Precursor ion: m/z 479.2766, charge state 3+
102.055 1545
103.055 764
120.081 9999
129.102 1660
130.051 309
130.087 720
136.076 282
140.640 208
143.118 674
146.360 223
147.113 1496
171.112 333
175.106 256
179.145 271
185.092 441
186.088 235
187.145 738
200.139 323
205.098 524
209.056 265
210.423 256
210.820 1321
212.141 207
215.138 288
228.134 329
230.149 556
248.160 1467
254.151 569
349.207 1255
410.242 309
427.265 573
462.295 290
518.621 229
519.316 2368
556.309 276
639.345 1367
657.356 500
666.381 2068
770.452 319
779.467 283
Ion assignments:
102.055  Imm-E
120.081  Imm-F
129.102  y1-18
130.087  y1-17
143.118  GL-28 internal
147.113  y1
171.112  GL internal
175.106  y3(2+)
186.088  AN internal
187.145  TL-28 internal
200.139  b2
205.098  FG internal
215.138  TL internal
228.134  NL internal
230.149  y2-18
248.160  y2
349.207  y3
410.242  b4-17
427.265  b4
462.295  y4
519.316  y5
556.309  b5
639.345  b6-18
657.356  b6
666.381  y6
779.467  y7
Top hit: KANLETLFGLTTK
Reliability: 99%
Calculated mass: 1434.8082 Da
Mass error: -0.2 ppm
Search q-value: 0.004
Protein: Phasin (phaP1, Q0KBV4)
Organism: Cupriavidus necator
Neutral mass: 1434.808 Da
Cleavage: one end was not made by the enzyme
Stretches of unproven order: K1-A2, N3-L4

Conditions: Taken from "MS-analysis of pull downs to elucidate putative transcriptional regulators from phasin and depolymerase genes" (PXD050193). The sample derives from Cupriavidus necator H16. Recorded for this sample: strain: Re2058/pCB113 (derived from H16); material: promoter pull-down eluate from crude protein extract; medium: mineral salts medium with canola oil and urea; treatment: promoter DNA pull-down. Protein digestion was performed with trypsin. Note that the instrument was Q Exactive HF. Peaks come from MaxQuant's processed lists, in which most multiply charged fragments are given as 1+.